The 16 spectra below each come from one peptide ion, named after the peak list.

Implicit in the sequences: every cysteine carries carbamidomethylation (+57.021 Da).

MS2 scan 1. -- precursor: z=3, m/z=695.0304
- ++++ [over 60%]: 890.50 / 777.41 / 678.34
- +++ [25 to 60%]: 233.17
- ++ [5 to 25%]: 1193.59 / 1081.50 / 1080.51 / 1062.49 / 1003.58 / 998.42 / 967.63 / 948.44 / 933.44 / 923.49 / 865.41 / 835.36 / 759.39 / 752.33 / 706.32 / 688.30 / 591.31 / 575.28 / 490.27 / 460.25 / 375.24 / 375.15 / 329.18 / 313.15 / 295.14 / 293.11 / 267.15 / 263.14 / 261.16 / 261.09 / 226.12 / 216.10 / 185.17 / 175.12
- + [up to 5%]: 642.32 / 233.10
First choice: FLMSSGELTNILVSTDVTR (confident)
Precursor mass error: +1.3 ppm; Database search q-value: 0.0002; Order not shown by the fragments: F1-L2, M3-E7, T9-N10, V17-T18
Assigned peaks: 777.41 -> y7; 678.34 -> y6; 890.50 -> y8; 233.17 -> a2; 261.16 -> b2; 375.24 -> y3; 591.31 -> y5; 948.44 -> b9-H2O; 1193.59 -> b11; 175.12 -> y1; 1062.49 -> b10-H2O; 752.33 -> b7; 490.27 -> y4; 1003.58 -> y9; 865.41 -> b8; 1080.51 -> b10; 329.18 -> int. LTN; 759.39 -> y7-H2O; 216.10 -> int. TN

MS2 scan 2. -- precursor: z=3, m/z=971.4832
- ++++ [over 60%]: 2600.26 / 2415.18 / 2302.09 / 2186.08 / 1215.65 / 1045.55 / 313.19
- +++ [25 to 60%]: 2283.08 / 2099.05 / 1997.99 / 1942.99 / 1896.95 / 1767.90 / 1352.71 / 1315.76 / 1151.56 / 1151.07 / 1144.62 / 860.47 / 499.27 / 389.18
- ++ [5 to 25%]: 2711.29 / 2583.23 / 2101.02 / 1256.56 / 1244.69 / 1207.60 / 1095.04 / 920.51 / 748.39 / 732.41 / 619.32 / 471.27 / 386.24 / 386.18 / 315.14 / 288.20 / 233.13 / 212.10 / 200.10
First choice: IAQWLDSTTEGGGMLHAVGQGALAMEIR (confident)
Precursor mass error: -1.5 ppm; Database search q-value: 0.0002; Order not shown by the fragments: I1-Q3, L5-D6, G11-L15, G19-Q20, G21-A22, A24-E26, I27-R28
Assigned peaks: 1045.55 -> y10; 2600.26 -> y25; 2186.08 -> y22; 1215.65 -> y12; 313.19 -> b3; 1997.99 -> y20; 1767.90 -> y18; 1352.71 -> y13; 1144.62 -> y11; 2283.08 -> y23-H2O; 499.27 -> b4; 860.47 -> y8; 1896.95 -> y19; 2099.05 -> y21; 288.20 -> y2; 1207.60 -> y24++; 2711.29 -> y26-NH3; 619.32 -> y5; 386.18 -> int. AQW; 471.27 -> a4; 732.41 -> y6; 2583.23 -> y25-NH3; 315.14 -> int. QW; 200.10 -> int. AQ

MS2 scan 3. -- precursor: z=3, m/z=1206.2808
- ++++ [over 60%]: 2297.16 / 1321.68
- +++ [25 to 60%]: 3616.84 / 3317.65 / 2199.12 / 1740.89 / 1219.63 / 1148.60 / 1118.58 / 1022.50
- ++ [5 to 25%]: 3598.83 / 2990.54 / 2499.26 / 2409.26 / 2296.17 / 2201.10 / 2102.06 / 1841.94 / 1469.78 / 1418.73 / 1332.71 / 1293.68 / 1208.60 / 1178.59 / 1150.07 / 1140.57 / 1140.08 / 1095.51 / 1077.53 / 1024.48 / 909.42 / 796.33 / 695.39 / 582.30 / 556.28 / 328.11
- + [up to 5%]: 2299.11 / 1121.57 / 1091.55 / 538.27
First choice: SLVPDDPYHALLPPPYTPSSHLTPLIQSEFER (fairly confident)
Precursor mass error: -1.2 ppm; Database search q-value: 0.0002; Order not shown by the fragments: S1-V3, P4-D6, P7-H9, P15-Y16, P18-S20, P24-R32
Assigned peaks: 1321.68 -> b12; 3616.84 -> prec; 1118.58 -> y9; 1740.89 -> y15; 3317.65 -> y29; 1219.63 -> y10; 1148.60 -> y20++; 2199.12 -> y19; 2102.06 -> y18; 1208.60 -> b11; 1332.71 -> y11; 2296.17 -> y20; 1469.78 -> y12; 1095.51 -> b10; 695.39 -> int. PYHALL; 1024.48 -> b9; 2409.26 -> y21; 1841.94 -> y16; 2990.54 -> y26; 328.11 -> int. PDD; 582.30 -> int. PYHAL; 1140.08 -> y20-NH3++; 2499.26 -> b23; 1418.73 -> b13; 1293.68 -> a12; 556.28 -> int. PPPYT; 1091.55 -> y19-NH3++

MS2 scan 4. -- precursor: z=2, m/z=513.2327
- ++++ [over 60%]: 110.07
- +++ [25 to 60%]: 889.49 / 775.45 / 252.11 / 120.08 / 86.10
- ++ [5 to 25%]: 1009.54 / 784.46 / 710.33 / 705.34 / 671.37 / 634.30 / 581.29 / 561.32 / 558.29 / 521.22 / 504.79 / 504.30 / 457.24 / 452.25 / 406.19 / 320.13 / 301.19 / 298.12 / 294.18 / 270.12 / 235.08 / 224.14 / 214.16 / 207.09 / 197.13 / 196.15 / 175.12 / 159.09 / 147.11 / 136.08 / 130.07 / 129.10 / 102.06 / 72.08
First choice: EWEEGTFK (confident)
Precursor mass error: +0.7 ppm; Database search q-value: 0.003; Order not shown by the fragments: E1-W2, G5-T6
Assigned peaks: 120.08 -> imm. F; 298.12 -> b2-H2O; 147.11 -> y1; 102.06 -> a1; 129.10 -> y1-H2O; 159.09 -> imm. W; 710.33 -> y6; 452.25 -> y4; 581.29 -> y5; 294.18 -> y2

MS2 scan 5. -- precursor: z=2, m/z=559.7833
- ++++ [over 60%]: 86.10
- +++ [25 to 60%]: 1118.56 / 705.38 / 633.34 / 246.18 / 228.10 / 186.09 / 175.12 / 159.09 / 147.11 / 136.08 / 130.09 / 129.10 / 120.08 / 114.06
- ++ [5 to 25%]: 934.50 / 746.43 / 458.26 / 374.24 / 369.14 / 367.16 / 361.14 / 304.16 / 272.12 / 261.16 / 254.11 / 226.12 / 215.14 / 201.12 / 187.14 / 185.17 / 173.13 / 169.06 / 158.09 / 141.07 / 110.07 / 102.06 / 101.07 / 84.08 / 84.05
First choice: ITDFAGMHVK (fairly confident)
Precursor mass error: -6.2 ppm; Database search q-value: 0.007; Order not shown by the fragments: I1-T2, D3-H8
Assigned peaks: 86.10 -> imm. L/I; 129.10 -> y1-H2O; 147.11 -> y1; 1118.56 -> prec; 120.08 -> imm. F; 246.18 -> y2; 130.09 -> y1-NH3; 84.08 -> imm. K-NH3; 187.14 -> a2; 110.07 -> imm. H; 215.14 -> b2

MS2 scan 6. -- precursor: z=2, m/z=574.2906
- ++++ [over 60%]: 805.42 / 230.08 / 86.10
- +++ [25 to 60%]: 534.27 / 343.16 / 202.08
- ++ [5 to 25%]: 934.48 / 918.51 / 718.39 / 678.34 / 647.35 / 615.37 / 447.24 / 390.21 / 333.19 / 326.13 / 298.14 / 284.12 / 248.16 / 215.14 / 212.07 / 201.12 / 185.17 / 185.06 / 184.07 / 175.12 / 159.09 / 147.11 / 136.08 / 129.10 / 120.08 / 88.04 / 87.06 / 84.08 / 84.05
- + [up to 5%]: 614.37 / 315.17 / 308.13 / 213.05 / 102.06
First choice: NDISALSGGWK (confident)
Precursor mass error: -0.3 ppm; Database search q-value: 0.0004; Order not shown by the fragments: N1-D2
Assigned peaks: 805.42 -> y8; 230.08 -> b2; 86.10 -> imm. L/I; 343.16 -> b3; 202.08 -> a2; 534.27 -> y5; 918.51 -> y9; 718.39 -> y7; 647.35 -> y6; 447.24 -> y4; 201.12 -> int. IS; 147.11 -> y1; 333.19 -> y2; 129.10 -> y1-H2O; 88.04 -> imm. D; 326.13 -> b3-NH3; 390.21 -> y3; 87.06 -> a1; 212.07 -> b2-H2O; 159.09 -> imm. W; 84.08 -> imm. K-NH3; 315.17 -> a3; 213.05 -> b2-NH3

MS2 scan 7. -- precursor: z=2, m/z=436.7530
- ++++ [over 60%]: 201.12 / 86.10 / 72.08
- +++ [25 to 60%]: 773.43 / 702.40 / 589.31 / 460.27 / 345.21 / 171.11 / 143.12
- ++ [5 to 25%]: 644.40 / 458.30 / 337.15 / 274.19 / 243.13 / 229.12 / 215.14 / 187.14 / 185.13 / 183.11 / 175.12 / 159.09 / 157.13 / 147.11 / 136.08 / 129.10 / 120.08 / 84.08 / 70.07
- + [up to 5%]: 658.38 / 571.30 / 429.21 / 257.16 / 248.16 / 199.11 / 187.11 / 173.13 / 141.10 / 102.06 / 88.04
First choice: VALEWVR (confident)
Precursor mass error: -0.2 ppm; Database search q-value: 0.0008; Order not shown by the fragments: none
Assigned peaks: 72.08 -> imm. V; 86.10 -> imm. L/I; 143.12 -> a2; 702.40 -> y5; 171.11 -> b2; 460.27 -> y3; 773.43 -> y6; 589.31 -> y4; 175.12 -> y1; 215.14 -> int. LE-CO; 157.13 -> int. AL-CO; 243.13 -> int. LE; 159.09 -> imm. W; 185.13 -> int. AL; 274.19 -> y2; 257.16 -> y2-NH3; 571.30 -> y4-H2O; 429.21 -> int. LEW; 102.06 -> imm. E

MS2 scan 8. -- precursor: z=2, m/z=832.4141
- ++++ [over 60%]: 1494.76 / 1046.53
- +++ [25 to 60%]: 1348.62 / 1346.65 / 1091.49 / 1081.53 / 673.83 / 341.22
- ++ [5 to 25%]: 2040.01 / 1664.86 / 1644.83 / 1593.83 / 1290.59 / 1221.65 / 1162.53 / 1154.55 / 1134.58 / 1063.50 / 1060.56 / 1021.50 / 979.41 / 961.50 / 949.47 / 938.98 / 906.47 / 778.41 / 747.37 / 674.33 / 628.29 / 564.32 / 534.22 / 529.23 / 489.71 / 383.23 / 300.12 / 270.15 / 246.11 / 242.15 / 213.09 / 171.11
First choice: AVFPDLDQSQTSSLR (fairly confident)
Precursor mass error: -4.6 ppm; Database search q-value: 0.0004; Order not shown by the fragments: A1-V2, P4-D5, S9-R15
Assigned peaks: 1346.65 -> y12; 673.83 -> y12++; 747.37 -> y13++; 1021.50 -> y9; 778.41 -> y7; 1134.58 -> y10; 906.47 -> y8; 171.11 -> b2

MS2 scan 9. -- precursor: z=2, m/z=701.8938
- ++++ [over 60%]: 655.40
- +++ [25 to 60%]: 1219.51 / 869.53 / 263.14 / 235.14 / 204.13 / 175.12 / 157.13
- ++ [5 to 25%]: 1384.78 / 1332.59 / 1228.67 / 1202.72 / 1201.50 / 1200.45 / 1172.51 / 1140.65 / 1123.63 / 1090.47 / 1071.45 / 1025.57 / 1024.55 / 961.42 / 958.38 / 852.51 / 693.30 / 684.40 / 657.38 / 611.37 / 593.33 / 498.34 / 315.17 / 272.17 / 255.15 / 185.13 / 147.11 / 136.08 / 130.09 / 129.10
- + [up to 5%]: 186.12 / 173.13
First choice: YVVGDNTRPILR (fairly confident)
Precursor mass error: +0.1 ppm; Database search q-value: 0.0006; Order not shown by the fragments: Y1-V2, V3-D5, N6-R8, P9-L11
Assigned peaks: 869.53 -> y7; 175.12 -> y1; 235.14 -> a2; 263.14 -> b2; 1123.63 -> y10-NH3; 136.08 -> imm. Y; 498.34 -> y4; 1140.65 -> y10; 1024.55 -> y9-NH3; 1228.67 -> b11; 852.51 -> y7-NH3

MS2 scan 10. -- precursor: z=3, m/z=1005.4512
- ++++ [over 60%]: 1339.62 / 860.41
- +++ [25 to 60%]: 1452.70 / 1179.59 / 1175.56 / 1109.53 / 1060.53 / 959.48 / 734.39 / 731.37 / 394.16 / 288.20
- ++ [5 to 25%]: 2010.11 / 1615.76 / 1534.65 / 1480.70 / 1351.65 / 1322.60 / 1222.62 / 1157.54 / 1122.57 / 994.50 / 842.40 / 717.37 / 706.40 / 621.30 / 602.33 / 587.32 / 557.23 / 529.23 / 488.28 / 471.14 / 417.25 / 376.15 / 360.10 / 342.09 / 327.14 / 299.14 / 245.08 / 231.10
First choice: IPVYNFPYDIEEDDEDTVEENAELR (confident)
Precursor mass error: -1.2 ppm; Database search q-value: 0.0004; Order not shown by the fragments: I1-N5, P7-Y8, D13-E15, L24-R25
Assigned peaks: 860.41 -> y7; 1109.53 -> b9; 959.48 -> y8; 734.39 -> b6; 731.37 -> y6; 1175.56 -> y10; 1060.53 -> y9; 1452.70 -> a12; 288.20 -> y2; 1222.62 -> b10; 602.33 -> y5; 621.30 -> int. PVYNF; 417.25 -> y3; 376.15 -> int. PYD; 1351.65 -> b11; 842.40 -> y7-H2O; 360.10 -> int. EDD; 994.50 -> b8; 706.40 -> a6; 1534.65 -> y13; 587.32 -> b5; 1157.54 -> y10-H2O; 488.28 -> y4; 245.08 -> int. ED; 1480.70 -> b12; 342.09 -> int. EDD-H2O; 717.37 -> b6-NH3

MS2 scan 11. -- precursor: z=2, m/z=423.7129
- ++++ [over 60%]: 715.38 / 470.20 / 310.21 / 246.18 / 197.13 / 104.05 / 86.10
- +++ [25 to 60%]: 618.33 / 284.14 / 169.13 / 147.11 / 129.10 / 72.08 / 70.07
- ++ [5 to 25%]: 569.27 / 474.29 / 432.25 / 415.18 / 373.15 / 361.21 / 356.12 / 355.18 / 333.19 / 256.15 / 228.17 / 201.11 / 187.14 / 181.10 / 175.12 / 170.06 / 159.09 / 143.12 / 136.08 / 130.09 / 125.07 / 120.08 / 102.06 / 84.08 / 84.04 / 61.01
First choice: MPWADVK (confident)
Precursor mass error: +0.8 ppm; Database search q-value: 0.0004; Order not shown by the fragments: none
Assigned peaks: 104.05 -> imm. M; 246.18 -> y2; 715.38 -> y6; 470.20 -> int. PWAD; 70.07 -> imm. P; 147.11 -> y1; 129.10 -> y1-H2O; 72.08 -> imm. V; 284.14 -> int. PW; 618.33 -> y5; 84.08 -> imm. K-NH3; 373.15 -> int. WAD; 159.09 -> imm. W; 256.15 -> int. PW-CO; 432.25 -> y4; 130.09 -> y1-NH3; 201.11 -> a2; 355.18 -> int. PWA; 361.21 -> y3; 569.27 -> int. PWADV; 228.17 -> y2-H2O; 415.18 -> b3

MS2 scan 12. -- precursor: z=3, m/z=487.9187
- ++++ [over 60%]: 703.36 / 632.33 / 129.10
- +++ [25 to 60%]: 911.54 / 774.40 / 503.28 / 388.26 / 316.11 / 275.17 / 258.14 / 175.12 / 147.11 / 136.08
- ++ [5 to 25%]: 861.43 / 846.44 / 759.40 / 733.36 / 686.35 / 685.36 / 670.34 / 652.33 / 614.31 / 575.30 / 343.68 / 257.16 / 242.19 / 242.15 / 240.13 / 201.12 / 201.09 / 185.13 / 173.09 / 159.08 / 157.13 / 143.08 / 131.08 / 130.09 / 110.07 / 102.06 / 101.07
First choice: LKEETSAAEDLQK (confident)
Precursor mass error: -1.1 ppm; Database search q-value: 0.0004; Order not shown by the fragments: L1-K2, E3-T5
Assigned peaks: 703.36 -> y6; 129.10 -> y1-H2O; 632.33 -> y5; 503.28 -> y4; 258.14 -> y2-NH3; 774.40 -> y7; 275.17 -> y2; 316.11 -> int. AED; 388.26 -> y3; 147.11 -> y1; 102.06 -> imm. E; 257.16 -> y2-H2O; 614.31 -> y5-H2O; 173.09 -> int. AE-CO; 201.09 -> int. AE; 131.08 -> int. SA-CO; 130.09 -> y1-NH3; 242.19 -> b2; 159.08 -> int. SA; 143.08 -> int. AA; 759.40 -> b7; 242.15 -> int. LQ; 670.34 -> b6-H2O; 861.43 -> y8; 101.07 -> imm. Q

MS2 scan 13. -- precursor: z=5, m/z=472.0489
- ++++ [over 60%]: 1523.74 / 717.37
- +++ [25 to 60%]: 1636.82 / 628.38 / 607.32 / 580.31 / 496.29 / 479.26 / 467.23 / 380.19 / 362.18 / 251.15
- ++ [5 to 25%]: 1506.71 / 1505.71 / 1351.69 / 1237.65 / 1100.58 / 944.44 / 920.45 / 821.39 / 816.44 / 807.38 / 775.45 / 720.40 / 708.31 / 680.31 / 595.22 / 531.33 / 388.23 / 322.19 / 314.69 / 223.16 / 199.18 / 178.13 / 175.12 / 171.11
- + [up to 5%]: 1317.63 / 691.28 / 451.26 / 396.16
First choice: HIEVQLLGDNHGNIVHLYER (confident)
Precursor mass error: -0.1 ppm; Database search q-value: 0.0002; Order not shown by the fragments: H1-I2, G8-D9, G12-I14, Y18-E19
Assigned peaks: 717.37 -> y5; 1523.74 -> y13; 607.32 -> b5; 580.31 -> y4; 479.26 -> b4; 1636.82 -> y14; 362.18 -> b3-H2O; 251.15 -> b2; 380.19 -> b3; 467.23 -> y3; 1100.58 -> y9; 223.16 -> a2; 1237.65 -> y10; 816.44 -> y6; 720.40 -> b6; 175.12 -> y1; 1506.71 -> y13-NH3; 1351.69 -> y11; 171.11 -> int. LG

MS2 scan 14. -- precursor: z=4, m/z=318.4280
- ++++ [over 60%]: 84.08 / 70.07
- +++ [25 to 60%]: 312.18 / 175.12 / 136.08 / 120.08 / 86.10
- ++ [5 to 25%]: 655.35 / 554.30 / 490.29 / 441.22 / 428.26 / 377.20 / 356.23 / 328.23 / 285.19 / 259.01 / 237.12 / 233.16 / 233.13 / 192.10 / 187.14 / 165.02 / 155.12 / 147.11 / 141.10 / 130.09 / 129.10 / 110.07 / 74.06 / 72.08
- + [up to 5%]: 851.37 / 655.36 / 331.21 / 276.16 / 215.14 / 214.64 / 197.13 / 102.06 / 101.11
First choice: KVGAPYTLEHR (confident)
Precursor mass error: -0.1 ppm; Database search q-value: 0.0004; Order not shown by the fragments: K1-G3, P5-Y6
Assigned peaks: 70.07 -> imm. P; 84.08 -> imm. K-NH3; 136.08 -> imm. Y; 86.10 -> imm. L/I; 312.18 -> y2; 175.12 -> y1; 187.14 -> int. TL-CO; 72.08 -> imm. V; 441.22 -> y3; 554.30 -> y4; 356.23 -> b4; 110.07 -> imm. H; 285.19 -> b3; 655.35 -> y5; 328.23 -> a4; 74.06 -> imm. T; 215.14 -> int. TL; 197.13 -> int. TL-H2O; 101.11 -> a1; 102.06 -> imm. E

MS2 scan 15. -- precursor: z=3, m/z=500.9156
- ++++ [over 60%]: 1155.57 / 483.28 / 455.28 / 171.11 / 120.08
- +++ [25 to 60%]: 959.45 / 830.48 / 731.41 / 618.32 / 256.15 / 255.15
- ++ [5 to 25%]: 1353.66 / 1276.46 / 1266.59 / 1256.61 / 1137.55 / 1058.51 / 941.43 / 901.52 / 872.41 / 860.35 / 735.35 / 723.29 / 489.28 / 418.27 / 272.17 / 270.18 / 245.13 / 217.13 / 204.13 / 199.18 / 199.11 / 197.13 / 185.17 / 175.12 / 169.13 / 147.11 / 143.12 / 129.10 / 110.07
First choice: FPTPVSHSDDLTGK (confident)
Precursor mass error: -0.4 ppm; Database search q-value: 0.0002; Order not shown by the fragments: S8-D10, L11-T12
Assigned peaks: 1155.57 -> y11; 120.08 -> imm. F; 959.45 -> y9; 735.35 -> y7; 1256.61 -> y12; 872.41 -> y8; 204.13 -> y2; 1137.55 -> y11-H2O; 129.10 -> y1-H2O; 217.13 -> a2; 110.07 -> imm. H; 245.13 -> b2; 147.11 -> y1; 1353.66 -> y13; 1058.51 -> y10; 941.43 -> y9-H2O; 418.27 -> y4

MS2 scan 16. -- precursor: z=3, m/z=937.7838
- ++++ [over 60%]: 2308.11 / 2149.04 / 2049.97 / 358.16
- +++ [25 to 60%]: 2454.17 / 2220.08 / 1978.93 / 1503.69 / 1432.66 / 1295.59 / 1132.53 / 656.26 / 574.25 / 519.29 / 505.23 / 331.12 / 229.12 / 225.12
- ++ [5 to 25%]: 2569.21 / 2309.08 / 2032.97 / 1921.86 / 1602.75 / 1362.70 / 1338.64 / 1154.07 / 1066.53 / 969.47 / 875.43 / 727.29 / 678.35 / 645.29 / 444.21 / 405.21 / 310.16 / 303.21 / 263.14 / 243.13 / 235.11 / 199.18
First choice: [+42.0106]-SLDFSAVATQFVAHYYSTFDTDRK (confident)
Precursor mass error: +3.8 ppm; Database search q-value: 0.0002; Order not shown by the fragments: S1-L2, T9-F11, S17-D20, T21-D22, R23-K24
Assigned peaks: 2049.97 -> y17; 358.16 -> b3; 2149.04 -> y18; 1432.66 -> y11; 2220.08 -> y19; 1978.93 -> y16; 1503.69 -> y12; 229.12 -> int. LD; 1295.59 -> y10; 2454.17 -> y21; 225.12 -> b2-H2O; 1132.53 -> y9; 574.25 -> b5-H2O; 519.29 -> y4; 505.23 -> b4; 303.21 -> y2; 1602.75 -> y13; 969.47 -> y8; 1154.07 -> y20++; 645.29 -> b6-H2O; 243.13 -> b2; 2032.97 -> y17-NH3; 2569.21 -> y22; 235.11 -> int. FS

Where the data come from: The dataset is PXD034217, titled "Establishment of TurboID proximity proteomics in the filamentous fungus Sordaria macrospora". The sample was taken from Sordaria macrospora. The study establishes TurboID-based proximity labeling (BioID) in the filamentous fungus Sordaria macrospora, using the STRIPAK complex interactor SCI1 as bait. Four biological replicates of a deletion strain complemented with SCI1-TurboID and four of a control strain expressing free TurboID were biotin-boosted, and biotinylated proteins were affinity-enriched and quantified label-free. Digestion of the proteins employed trypsin. The instrument in this experiment was Q Exactive HF. Multiply charged fragments may be listed at their singly charged m/z, since the data were charge-deconvoluted.